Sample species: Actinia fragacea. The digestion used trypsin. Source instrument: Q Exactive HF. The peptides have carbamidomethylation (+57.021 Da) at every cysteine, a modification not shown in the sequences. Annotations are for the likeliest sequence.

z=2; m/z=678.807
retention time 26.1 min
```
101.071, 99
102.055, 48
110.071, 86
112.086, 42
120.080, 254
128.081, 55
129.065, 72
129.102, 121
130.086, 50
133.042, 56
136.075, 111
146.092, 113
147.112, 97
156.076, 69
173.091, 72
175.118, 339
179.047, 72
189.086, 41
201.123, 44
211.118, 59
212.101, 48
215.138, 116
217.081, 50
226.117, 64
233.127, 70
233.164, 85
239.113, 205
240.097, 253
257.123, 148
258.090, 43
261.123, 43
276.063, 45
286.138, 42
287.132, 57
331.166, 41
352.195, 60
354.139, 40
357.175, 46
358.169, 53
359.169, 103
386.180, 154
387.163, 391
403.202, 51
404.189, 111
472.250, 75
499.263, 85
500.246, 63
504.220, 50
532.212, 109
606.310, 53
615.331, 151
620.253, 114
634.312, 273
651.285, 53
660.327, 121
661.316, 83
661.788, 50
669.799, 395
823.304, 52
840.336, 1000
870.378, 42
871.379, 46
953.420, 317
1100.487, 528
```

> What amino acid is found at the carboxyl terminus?
R, arginine.

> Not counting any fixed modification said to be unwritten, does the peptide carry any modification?
No reportable modification.

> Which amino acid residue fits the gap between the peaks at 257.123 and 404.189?
Gap: 147.066 | Match: phenylalanine (F) | Residue mass: 147.068

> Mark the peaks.
175.118 y1 +R, 403.202 y4 +GGN, 620.253 y6 +GC, 840.336 y8 +YG, 953.420 y9 +I, 1100.487 y10 +F, 257.123 b2 +QQ, 404.189 b3 +F, 823.304 y8-NH3, 239.113 b2-H2O, 240.097 b2-NH3, 386.180 b3-H2O, 387.163 b3-NH3, 499.263 b4-H2O, 500.246 b4-NH3, 101.071 a1, 669.799 precursor-H2O(2+), 112.086 R-NH3 immonium, 120.080 F immonium, 133.042 C(cam) immonium, 136.075 Y immonium

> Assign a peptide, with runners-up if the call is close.
QQFIYGGCGGNR (confident, 99%)

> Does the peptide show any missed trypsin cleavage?
The peptide contains none.